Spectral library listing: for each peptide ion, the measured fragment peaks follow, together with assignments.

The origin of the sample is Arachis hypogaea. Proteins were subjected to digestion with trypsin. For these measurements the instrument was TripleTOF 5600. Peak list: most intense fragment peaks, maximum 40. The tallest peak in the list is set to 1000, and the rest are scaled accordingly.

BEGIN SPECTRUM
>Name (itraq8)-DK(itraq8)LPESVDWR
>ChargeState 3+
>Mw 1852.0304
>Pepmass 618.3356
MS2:
110.073/187
136.075/134
138.038/138
140.054/128
143.100/124
145.105/158
147.114/138
159.103/158
161.111/158
163.106/366
175.116/287 = y1
188.154/101
201.184/515
203.186/183
219.195/208
221.199/110
227.103/114
299.152/101
305.209/167 = intact tag
323.224/101
344.170/98 = y2-NH3
361.195/1000 = y2
361.217/158
362.211/124
388.277/116
420.227/250
420.242/289 = b1
426.768/118 = b2²⁺
451.316/158
469.302/107
483.320/118 = b3²⁺
528.229/113 = internal-PESVD
532.332/141
719.444/98
746.922/110 = b8²⁺
747.445/140
774.908/98
888.398/207
888.429/109 = y7
1491.838/218
END SPECTRUM
Assignment confidence: 0.99

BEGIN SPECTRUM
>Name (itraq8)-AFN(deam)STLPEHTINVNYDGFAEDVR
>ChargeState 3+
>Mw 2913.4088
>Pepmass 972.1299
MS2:
110.072/594 = H immonium
138.055/196
143.102/216
145.102/294
160.088/255
163.110/260
168.065/207
175.120/392 = y1
201.186/392
219.195/238
221.195/195
259.093/195
274.188/1000 = y2
305.211/195 = intact tag
323.216/197
376.247/496 = b1
418.291/208
420.241/375
451.316/294
489.267/194
523.309/332 = b2
541.321/182
554.297/203
559.316/233
638.330/415
638.359/314 = b3
793.364/276
793.389/587 = y7
826.429/332 = b5
884.480/294
885.507/242
939.495/253 = b6
1001.463/201
1072.515/270
1165.580/332 = b8
1185.523/368 = y10
1357.711/206
1385.656/215 = b10-H2O
1398.668/234 = y12
1699.966/309
END SPECTRUM
Assignment confidence: 0.98